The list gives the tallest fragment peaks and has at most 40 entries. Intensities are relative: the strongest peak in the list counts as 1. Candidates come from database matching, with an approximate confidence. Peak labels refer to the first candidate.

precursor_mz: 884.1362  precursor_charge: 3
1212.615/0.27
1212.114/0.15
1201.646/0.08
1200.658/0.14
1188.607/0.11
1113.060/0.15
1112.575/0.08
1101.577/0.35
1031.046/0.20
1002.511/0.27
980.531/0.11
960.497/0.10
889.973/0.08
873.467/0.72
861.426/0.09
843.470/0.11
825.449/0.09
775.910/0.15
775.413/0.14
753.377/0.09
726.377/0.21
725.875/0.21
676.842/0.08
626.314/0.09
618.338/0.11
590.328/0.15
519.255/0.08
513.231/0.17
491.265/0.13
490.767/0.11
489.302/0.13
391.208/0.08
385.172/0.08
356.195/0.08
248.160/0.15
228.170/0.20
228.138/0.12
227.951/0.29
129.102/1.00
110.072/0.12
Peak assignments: 248.160 y2 +TK | 489.302 y4 +QI | 873.467 y8 | 1002.511 y9 +E | 1101.577 y10 +V | 1200.658 y11 +V | 1112.575 y20^2+ | 1212.114 y22^2+ +AQ | 228.170 b2 +VK | 590.328 b5 +AQY | 843.470 b8 +PGV | 980.531 b9 +H | 490.767 b9^2+ | 725.875 b13^2+ | 775.413 b14^2+ +V | 129.102 y1-18 | 385.172 int. EPSA | 391.208 int. PGVH | 513.231 int. PSAEQ | 618.338 int. PGVHIN | 626.314 int. PSAEQI | 110.072 immonium H | 491.265 b9^2+ isotope | 726.377 b13^2+ isotope | 775.910 b14^2+ isotope | 1212.615 y22^2+ isotope
Candidate: VKAQYPGVHINNEVVEPSAEQITK
Estimated probability: 0.99
Elemental formula: C117H188N32O38 | Mass error: +4.0 ppm | Matched intensity: 77% | Bond coverage: 11 of 23 | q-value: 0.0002 | From protein: Histamine N-methyltransferase (Hnmt, A0AAX6RA49) | Species: Heterocephalus glaber | Measured neutral mass: 2649.387 Da | Order taken from the database: V1-K2, A3-Q4, P6-V8, I10-E13, P17-E20, Q21-I22, T23-K24

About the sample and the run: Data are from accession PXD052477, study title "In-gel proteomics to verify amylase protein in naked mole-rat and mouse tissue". Species in the dataset: Mus musculus and Heterocephalus glaber. The sample: extract: in-gel tryptic digest. Protein cleavage by trypsin. Note that the data were acquired on Orbitrap Exploris 480 with HCD fragmentation.